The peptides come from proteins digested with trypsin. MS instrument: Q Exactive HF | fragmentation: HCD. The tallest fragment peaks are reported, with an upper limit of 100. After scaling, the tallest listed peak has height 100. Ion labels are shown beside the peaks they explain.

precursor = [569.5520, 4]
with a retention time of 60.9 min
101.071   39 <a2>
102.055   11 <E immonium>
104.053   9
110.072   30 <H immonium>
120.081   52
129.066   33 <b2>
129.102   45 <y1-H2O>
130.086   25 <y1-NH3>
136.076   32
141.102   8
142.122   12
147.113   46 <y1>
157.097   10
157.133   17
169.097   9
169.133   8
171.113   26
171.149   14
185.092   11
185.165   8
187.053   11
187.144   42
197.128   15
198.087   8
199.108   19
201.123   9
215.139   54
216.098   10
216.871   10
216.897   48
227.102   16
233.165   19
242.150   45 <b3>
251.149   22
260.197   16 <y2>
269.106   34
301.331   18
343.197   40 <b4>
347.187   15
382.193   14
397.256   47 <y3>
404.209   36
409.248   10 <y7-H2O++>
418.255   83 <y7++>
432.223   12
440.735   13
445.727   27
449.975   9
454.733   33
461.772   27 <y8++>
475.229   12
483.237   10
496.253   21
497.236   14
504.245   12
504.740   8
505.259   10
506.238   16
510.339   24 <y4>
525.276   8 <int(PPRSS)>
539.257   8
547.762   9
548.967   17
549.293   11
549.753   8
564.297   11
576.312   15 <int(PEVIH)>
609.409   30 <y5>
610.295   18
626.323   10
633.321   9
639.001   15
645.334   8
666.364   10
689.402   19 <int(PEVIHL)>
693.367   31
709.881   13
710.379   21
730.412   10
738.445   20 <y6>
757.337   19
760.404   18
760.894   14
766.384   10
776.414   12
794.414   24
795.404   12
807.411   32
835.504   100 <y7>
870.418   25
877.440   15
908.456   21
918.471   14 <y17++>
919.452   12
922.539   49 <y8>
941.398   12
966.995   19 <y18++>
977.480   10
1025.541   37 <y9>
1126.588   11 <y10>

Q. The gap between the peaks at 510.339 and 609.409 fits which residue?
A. Spacing 99.070 -> valine (V), residue mass 99.068.

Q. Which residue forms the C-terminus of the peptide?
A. That is lysine (K).

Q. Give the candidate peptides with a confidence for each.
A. GAITPPRSSPANTCSPEVIHLK 0.99

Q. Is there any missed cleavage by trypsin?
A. Count: 1. Location: after R7.

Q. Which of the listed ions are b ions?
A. b2, b3 and b4.

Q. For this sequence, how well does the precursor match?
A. The m/z should be 569.5520 in theory, so the error is -0.1 ppm.